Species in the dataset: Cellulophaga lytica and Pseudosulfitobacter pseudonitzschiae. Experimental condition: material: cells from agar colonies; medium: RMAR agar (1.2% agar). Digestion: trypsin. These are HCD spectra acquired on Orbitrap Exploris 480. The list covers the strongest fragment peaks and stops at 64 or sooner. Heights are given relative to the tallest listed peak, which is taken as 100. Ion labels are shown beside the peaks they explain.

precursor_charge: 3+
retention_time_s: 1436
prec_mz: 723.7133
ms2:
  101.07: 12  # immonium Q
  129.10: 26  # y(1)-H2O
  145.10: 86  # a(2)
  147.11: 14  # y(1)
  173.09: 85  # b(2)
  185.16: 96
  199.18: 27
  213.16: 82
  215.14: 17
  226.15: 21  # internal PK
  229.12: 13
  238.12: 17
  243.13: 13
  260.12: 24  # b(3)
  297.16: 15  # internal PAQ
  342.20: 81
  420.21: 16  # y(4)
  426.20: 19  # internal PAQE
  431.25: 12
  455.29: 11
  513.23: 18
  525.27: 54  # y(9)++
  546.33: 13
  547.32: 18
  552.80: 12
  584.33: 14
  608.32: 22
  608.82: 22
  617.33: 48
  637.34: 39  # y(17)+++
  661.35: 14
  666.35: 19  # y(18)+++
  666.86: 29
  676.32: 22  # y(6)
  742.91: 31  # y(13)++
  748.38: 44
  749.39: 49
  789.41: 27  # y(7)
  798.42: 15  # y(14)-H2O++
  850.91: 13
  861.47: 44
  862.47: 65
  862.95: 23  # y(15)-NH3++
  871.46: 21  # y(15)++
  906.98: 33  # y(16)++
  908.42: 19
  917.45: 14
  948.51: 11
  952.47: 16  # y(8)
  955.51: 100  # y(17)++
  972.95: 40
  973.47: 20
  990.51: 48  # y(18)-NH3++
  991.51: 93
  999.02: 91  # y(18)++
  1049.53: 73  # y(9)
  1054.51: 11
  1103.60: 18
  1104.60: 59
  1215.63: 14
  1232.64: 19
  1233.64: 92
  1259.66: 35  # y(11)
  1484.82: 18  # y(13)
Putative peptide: TASPAQEPKPLPYLQQTGDK [near certain, 99%]
Modifications: none
Matched intensity: 45%
Protein: fumarylacetoacetase (Celly_2655, F0R9X7)
Residues: 283-302
Taxon: Cellulophaga lytica
Measured neutral mass: 2168.118 Da
Order not fixed by the main ion series: T1-A2, Q6-E7, P8-K9, P10-L11, T17-D19